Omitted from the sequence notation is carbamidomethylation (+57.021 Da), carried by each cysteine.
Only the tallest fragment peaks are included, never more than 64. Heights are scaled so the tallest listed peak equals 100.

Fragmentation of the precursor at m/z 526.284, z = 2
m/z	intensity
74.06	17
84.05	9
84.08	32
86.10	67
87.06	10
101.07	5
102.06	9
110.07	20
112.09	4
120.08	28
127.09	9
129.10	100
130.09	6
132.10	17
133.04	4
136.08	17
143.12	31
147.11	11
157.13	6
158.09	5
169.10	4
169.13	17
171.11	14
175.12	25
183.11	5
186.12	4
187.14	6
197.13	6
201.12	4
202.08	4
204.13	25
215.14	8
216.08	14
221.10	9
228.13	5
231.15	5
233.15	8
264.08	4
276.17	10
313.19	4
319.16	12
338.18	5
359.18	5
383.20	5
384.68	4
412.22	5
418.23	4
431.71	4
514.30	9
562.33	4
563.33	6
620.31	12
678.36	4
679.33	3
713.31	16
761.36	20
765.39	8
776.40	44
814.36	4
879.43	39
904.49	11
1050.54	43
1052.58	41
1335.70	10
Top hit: FKGVAMVDGK (0.99)
Monoisotopic mass: 1050.5532 Da | Share of listed intensity explained: 33% | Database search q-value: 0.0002
Annotated peaks:
129.10 → y1-H2O
776.40 → y8
84.08 → K-NH3 immonium
120.08 → F immonium
204.13 → y2
620.31 → y6
319.16 → y3
904.49 → y9
147.11 → y1
276.17 → b2
130.09 → y1-NH3
186.12 → y2-H2O
418.23 → y4

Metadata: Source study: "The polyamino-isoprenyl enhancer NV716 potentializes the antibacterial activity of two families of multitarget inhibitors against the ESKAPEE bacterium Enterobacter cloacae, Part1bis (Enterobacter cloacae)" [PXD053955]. Sample origin: Enterobacter cloacae. Protein cleavage by trypsin. Recorded on Q Exactive Plus. Multiply charged fragments may be listed at their singly charged m/z, since the data were charge-deconvoluted.